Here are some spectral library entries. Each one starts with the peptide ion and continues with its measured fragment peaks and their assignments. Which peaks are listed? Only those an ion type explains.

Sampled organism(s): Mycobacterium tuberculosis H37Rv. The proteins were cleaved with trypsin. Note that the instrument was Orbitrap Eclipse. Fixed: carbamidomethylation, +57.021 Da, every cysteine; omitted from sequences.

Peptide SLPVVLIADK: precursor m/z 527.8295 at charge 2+
129.102 13 y1-18
130.086 10 y1-17
147.113 17 y1
169.134 56 internal PV-28
173.129 89 a2
185.165 7 internal VL-28
197.129 44 internal PV
201.124 17 b2
213.160 5 internal VL
262.140 8 y2
296.198 23 internal PVV
333.179 17 y3
409.282 20 internal LPVV
427.773 100 y8^2
446.263 25 y4
522.365 8 internal PVVLI
559.347 27 y5
658.416 94 y6
757.484 33 y7
854.537 72 y8
P(correct): 0.99

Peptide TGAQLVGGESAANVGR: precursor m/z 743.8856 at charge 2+
131.081 2 a2
159.076 7 b2
175.119 4 y1
200.103 5 internal AQ
214.154 3 internal QL-28
230.114 7 b3
232.140 3 y2
242.150 2 internal QL
257.125 4 internal GAQ
330.180 3 a4
331.210 3 y3
340.162 3 b4-18
341.220 3 internal QLV
358.173 15 b4
443.262 5 a5
453.248 5 b5-18
454.231 5 b5-17
471.257 17 b5
516.292 3 y5
552.322 3 b6-18
553.305 2 b6-17
570.321 5 b6
587.329 4 y6
620.328 3 y13-18^2
674.362 11 y7
803.403 6 y8
860.424 14 y9
917.445 100 y10
1016.512 56 y11
1129.598 27 y12
P(correct): 0.99

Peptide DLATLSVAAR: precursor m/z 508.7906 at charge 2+
145.097 3 internal AT-28
157.133 3 internal LA-28
158.092 2 y1-17
173.092 5 internal AT
175.119 13 y1
185.128 2 internal LA
187.144 5 internal TL-28
197.129 3 internal TL-18
201.123 100 a2
215.139 3 internal TL
229.118 35 b2
246.157 3 y2
258.145 3 internal SVA
300.158 11 b3
317.194 7 y3
350.215 2 y7-18^2
383.193 10 b4-18
385.730 5 y8-18^2
386.224 3 y8-17^2
401.203 5 b4
416.262 12 y4
496.275 3 b5-18
499.785 4 prec-18^2
503.295 62 y5
616.379 40 y6
699.417 2 y7-18
717.426 59 y7
770.453 12 y8-18
788.464 71 y8
P(correct): 0.99